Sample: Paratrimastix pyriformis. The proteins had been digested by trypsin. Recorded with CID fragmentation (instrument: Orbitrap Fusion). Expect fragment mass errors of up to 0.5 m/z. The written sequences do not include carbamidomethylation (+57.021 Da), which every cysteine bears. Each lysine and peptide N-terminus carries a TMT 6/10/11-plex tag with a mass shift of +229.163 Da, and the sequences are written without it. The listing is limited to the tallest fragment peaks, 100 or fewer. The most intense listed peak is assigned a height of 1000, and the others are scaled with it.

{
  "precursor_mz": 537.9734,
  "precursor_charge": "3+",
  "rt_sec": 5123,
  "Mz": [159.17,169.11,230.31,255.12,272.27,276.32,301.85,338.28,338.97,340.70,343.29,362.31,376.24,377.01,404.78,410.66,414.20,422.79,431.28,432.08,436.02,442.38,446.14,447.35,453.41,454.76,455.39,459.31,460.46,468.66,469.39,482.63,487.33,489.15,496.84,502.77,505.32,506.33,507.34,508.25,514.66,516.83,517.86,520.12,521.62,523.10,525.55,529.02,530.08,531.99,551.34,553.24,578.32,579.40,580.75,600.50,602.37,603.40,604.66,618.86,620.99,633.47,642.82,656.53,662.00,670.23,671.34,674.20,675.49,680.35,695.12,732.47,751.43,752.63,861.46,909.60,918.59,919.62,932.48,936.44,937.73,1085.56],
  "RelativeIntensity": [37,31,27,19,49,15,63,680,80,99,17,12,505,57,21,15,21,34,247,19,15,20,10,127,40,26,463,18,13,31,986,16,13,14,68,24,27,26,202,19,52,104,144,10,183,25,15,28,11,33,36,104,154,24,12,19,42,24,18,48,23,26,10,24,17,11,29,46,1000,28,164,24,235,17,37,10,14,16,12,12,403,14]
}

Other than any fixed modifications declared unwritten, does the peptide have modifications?
Modifications to report: none.

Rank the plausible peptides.
LAHEAWPAMK 99%

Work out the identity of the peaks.
159.17 = imm. W | 338.28 = y4++ | 340.70 = b4++ | 376.24 = y1 | 414.20 = b2 | 431.28 = y5++ | 469.39 = b6++ | 507.34 = y2 | 508.25 = y2 isotope | 517.86 = b7++ | 551.34 = b3 | 553.24 = b8++ | 578.32 = y3 | 579.40 = y3 isotope | 618.86 = b9++ | 675.49 = y4 | 680.35 = b4 | 751.43 = b5 | 861.46 = y5

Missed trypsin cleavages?
None were missed.

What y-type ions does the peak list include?
y1, y2, y3, y4 and y5.

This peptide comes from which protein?
Glutathione S-transferase (PAPYR_4971, A0ABQ8UN82), residues 404 to 413.

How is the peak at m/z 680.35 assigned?
m/z 680.35 corresponds to b4, i.e. the first 4 residues (LAHE), charge 1+.